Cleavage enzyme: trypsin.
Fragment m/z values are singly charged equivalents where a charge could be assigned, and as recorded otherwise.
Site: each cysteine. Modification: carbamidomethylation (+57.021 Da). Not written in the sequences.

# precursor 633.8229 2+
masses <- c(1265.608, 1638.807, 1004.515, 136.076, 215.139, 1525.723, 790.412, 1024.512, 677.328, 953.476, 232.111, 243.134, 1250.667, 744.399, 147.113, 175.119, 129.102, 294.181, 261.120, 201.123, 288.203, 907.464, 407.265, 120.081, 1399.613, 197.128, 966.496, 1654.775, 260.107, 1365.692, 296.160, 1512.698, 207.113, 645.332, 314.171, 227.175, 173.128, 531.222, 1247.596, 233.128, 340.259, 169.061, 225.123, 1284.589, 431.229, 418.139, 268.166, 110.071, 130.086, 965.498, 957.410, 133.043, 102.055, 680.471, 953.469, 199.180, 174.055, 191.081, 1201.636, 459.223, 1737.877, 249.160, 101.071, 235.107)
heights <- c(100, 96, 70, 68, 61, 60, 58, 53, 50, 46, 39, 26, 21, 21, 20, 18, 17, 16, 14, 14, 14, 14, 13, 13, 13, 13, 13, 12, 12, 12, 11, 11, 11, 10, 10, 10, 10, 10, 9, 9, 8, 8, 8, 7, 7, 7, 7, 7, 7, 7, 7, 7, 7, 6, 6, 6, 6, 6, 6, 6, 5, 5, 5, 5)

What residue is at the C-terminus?
Lysine, symbol K.

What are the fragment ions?
147.113 [y1 +K], 677.328 [y5], 790.412 [y6 +L], 953.476 [y7 +Y], 1024.512 [y8 +A], 243.134 [b2 +EL], 314.171 [b3 +A], 129.102 [y1-H2O], 130.086 [y1-NH3], 225.123 [b2-H2O], 296.160 [b3-H2O], 459.223 [b4-H2O], 102.055 [a1], 215.139 [a2], 418.139 [CQE internal], 531.222 [LCQE internal], 101.071 [imm(Q)], 133.043 [imm(C(cam))], 136.076 [imm(Y)]

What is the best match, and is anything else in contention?
ELAYLCQEIK, probability 0.99

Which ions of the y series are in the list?
y1, y5, y6, y7 and y8.

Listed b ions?
b2 and b3.

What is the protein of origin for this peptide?
Phytochrome B (PHYB, P29130, Nicotiana tabacum), residues 902 to 911 (other genes whose proteins hold it: 4).